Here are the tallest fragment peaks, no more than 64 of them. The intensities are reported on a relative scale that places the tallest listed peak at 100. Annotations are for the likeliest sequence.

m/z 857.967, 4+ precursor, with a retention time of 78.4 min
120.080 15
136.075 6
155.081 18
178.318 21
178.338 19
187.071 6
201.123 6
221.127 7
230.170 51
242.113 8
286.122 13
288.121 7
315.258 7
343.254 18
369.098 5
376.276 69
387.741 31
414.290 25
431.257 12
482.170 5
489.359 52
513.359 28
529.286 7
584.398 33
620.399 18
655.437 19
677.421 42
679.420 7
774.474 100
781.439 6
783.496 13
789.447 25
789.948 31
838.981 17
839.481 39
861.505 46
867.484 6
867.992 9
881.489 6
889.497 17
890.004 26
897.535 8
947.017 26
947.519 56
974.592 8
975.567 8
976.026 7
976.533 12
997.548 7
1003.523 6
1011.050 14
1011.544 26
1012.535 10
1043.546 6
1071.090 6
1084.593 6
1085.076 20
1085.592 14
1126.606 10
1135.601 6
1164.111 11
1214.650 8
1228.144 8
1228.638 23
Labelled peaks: 376.276 y1 +K[TMT6plex] | 489.359 y2 +I | 620.399 y3 +M | 677.421 y4 +G | 774.474 y5 +P | 387.741 y5²⁺ | 861.505 y6 +S | 431.257 y6²⁺ | 974.592 y7 +I | 343.254 b1 +[TMT6plex]-I | 414.290 b2 +A | 513.359 b3 +V | 584.398 b4 +A | 655.437 b5 +A | 783.496 b6 +Q | 897.535 b7 +N | 789.447 b10²⁺ +C[Carbamidomethyl]YK[TMT6plex] | 838.981 b11²⁺ +V | 889.497 b12²⁺ +T | 947.017 b13²⁺ +N[Deamidated] | 1011.050 b15²⁺ +GA | 1228.144 b19²⁺ | 315.258 a1 | 155.081 internal PG | 187.071 internal GE | 201.123 internal VT | 242.113 internal SPG | 286.122 internal PGM | 288.121 internal TGE | 120.080 immonium F | 136.075 immonium Y | 230.170 tag ion | 789.948 b10²⁺ iso1 | 890.004 b12²⁺ iso1 | 947.519 b13²⁺ iso1 | 1011.544 b15²⁺ iso1 | 1228.638 b19²⁺ iso1
Likeliest peptide: [TMT6plex]-IAVAAQNC[Carbamidomethyl]YK[TMT6plex]VTN[Deamidated]GAFTGEISPGMIK[TMT6plex]
Confidence: 95%
Modifications: a TMT 6/10/11-plex tag on the N-terminus, carbamidomethylation on C8, a TMT 6/10/11-plex tag on K10, deamidation on N13 and a TMT 6/10/11-plex tag on K26; Molecular formula: C144[13C]12H253N34[15N]3O44S2; Calculated mass: 3427.8452 Da; Intensity explained: 77%; Bonds covered: 19 of 25; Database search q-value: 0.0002; Neutral mass: 3427.839 Da; Order not shown by the fragments: C8-K10, G14-A15, F16-E19

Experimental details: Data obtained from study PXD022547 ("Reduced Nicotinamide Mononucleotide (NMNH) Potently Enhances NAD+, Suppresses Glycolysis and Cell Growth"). The sample comes from Homo sapiens. Experimental condition: material: cultured cells. The protein sample was treated with trypsin for digestion. Instrument used: Orbitrap Fusion Lumos. Fragmentation used: HCD.